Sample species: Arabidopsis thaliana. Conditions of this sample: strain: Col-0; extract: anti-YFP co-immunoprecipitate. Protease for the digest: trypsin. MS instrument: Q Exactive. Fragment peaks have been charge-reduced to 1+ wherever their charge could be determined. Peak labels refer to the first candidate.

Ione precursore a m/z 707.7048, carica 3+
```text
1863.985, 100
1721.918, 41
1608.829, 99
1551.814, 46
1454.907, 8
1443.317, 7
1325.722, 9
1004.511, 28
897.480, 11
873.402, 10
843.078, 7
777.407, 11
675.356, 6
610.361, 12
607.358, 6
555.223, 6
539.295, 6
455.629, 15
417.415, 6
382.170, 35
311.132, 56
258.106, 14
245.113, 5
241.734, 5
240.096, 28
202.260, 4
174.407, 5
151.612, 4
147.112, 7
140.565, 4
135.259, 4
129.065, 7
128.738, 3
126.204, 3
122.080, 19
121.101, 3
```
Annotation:
* 147.112 = y1
* 240.096 = b2-H2O
* 258.106 = b2
* 311.132 = b3-H2O
* 382.170 = b4-H2O
* 675.356 = y6
* 873.402 = b9-H2O
* 1551.814 = y14
* 1608.829 = y15
* 1721.918 = y16
* 1863.985 = y18
Suggested sequence: EQAAIGLGELIEVTSEQALK plus a sodium ion in place of a proton (+21.982 Da), site not determined
Confidence in the match: 40%
Could also be: something else (prob. 60%)
Observed mass: 2120.093 Da